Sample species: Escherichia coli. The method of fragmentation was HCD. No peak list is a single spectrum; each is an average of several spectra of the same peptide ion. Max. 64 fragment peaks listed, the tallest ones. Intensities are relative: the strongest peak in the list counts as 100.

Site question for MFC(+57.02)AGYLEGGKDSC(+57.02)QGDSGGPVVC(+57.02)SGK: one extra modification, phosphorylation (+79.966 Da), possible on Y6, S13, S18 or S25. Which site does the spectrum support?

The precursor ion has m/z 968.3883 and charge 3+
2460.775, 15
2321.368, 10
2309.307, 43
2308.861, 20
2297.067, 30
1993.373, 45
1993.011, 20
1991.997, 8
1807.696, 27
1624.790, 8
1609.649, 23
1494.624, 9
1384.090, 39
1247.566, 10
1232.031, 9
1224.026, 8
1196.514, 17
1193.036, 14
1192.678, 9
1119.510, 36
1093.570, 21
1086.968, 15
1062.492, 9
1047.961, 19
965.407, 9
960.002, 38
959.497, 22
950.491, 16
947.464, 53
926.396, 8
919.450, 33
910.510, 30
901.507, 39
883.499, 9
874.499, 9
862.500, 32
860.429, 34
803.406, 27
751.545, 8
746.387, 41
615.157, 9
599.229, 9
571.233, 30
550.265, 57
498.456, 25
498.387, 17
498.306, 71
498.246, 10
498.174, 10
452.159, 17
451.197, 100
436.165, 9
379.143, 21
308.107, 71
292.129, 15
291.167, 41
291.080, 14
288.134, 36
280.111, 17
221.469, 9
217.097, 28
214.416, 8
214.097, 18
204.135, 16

Modified at Y6: MFC(+57.02)AGY(+79.97)LEGGKDSC(+57.02)QGDSGGPVVC(+57.02)SGK. Putting the modification on Y6 matches y19++ at 926.396, y15 at 1494.624 and y16 at 1609.649; putting it on S13 does not. Fits Y6, not S18: y10 at 947.464, y12 at 1119.510 and y16 at 1609.649. With the modification on Y6 there is a fit to y4 at 451.197, y5 at 550.265 and y10 at 947.464; with it on S25 there is not.

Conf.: 0.98
Peak identities:
y2	204.135
y4-H2O++	217.097
y3	291.167
internal FC(+57.02)A	379.143
internal FC(+57.02)AG	436.165
y4	451.197
y5	550.265
y7	746.387
y8	803.406
y9	860.429
y19++	926.396
y10	947.464
y11	1062.492
y12	1119.510
y13	1247.566
y15	1494.624
y16	1609.649